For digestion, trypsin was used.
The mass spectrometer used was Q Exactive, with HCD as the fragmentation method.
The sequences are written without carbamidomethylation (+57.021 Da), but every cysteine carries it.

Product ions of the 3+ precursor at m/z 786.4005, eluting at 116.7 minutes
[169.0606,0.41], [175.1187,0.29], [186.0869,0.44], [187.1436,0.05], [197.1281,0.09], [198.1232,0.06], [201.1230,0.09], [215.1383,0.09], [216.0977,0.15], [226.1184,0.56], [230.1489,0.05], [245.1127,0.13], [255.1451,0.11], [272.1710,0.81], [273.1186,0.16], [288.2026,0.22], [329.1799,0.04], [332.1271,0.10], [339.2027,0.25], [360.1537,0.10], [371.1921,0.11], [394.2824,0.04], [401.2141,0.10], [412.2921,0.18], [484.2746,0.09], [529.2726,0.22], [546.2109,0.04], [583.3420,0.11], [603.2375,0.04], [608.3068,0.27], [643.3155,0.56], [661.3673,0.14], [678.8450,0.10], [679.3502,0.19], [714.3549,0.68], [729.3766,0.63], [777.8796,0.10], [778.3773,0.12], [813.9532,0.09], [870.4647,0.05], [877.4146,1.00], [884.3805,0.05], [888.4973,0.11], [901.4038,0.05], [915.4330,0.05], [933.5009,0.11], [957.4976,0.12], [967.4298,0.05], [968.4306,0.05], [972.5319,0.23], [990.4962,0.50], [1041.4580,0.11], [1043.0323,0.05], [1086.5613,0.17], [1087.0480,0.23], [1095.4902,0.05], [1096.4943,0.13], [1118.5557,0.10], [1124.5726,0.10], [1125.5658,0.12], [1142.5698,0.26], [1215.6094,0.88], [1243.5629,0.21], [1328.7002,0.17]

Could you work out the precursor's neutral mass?
The value is 2356.180 Da, the product of (m/z − 1.00728) and 3.

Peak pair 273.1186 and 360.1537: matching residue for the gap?
A difference of 87.0351 is observed; it matches serine (S), residue mass 87.0320.

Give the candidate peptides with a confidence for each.
GQSSDQQGLKLPQIYANGAEPR (confident, 99%)

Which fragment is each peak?
y8 at 877.4146, y11 at 1215.6094, y2 at 272.1710, y7 at 714.3549, PQ internal at 226.1184, y6 at 643.3155, y9 at 990.4962, b2 at 186.0869, b2-NH3 at 169.0606, y1 at 175.1187, y11^2 at 608.3068, b11 at 1142.5698, LPQ internal at 339.2027, y5 at 529.2726, GLKL internal at 412.2921, y12 at 1328.7002, y20^2 at 1086.5613, b3 at 273.1186, QS internal at 216.0977, b11-NH3 at 1125.5658, y2-NH3 at 255.1451, y17-NH3^2 at 933.5009, b11-H2O at 1124.5726, b4 at 360.1537, y3 at 401.2141, y10 at 1118.5557, y15^2 at 813.9532, PQ-CO internal at 198.1232, b9 at 901.4038, y19^2 at 1043.0323, b9-NH3 at 884.3805, b6 at 603.2375

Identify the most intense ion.
At m/z 877.4146: y8, corresponding to the last 8 residues (YANGAEPR), charge 1+.

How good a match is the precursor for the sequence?
The calculated m/z equals 786.3997; accordingly, the error equals +1.1 ppm.